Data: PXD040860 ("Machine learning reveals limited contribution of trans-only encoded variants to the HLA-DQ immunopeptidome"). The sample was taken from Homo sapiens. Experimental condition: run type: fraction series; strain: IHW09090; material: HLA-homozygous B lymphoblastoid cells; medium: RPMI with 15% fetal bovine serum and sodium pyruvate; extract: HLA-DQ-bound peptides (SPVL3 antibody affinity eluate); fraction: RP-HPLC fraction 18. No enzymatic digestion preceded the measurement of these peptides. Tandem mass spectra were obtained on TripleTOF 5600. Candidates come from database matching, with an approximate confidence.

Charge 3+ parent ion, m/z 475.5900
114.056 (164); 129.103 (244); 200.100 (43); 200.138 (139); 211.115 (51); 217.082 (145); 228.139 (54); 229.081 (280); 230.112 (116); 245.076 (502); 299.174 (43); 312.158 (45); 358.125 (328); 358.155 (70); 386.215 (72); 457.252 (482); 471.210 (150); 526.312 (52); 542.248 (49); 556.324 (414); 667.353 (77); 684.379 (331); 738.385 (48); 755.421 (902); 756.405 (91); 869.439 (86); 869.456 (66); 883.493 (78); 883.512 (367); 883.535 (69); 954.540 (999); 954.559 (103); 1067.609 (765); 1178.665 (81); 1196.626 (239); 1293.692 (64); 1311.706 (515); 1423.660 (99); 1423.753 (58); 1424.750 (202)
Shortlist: {"[Acetyl]-ADEIAKAQVARPGG": "99%"}
Calculated monoisotopic mass: 1423.7419 Da; Error: +4.4 ppm; Bond coverage: 11 of 13; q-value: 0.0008; Observed mass: 1423.748 Da
Ions assigned: 114.056 -> b1+; 200.138 -> AK internal; 217.082 -> DE-CO internal; 229.081 -> b2+; 230.112 -> y3+; 245.076 -> DE internal; 299.174 -> AQV internal; 358.125 -> b3+; 386.215 -> y4+; 457.252 -> y5+; 471.210 -> b4+; 542.248 -> b5+; 556.324 -> y6+; 667.353 -> y7-NH3+; 684.379 -> y7+; 738.385 -> y8-NH3+; 755.421 -> y8+; 869.439 -> b8+; 883.512 -> y9+; 954.540 -> y10+; 1178.665 -> y12-H2O+; 1293.692 -> y13-H2O+; 1311.706 -> y13+; 1424.750 -> prec+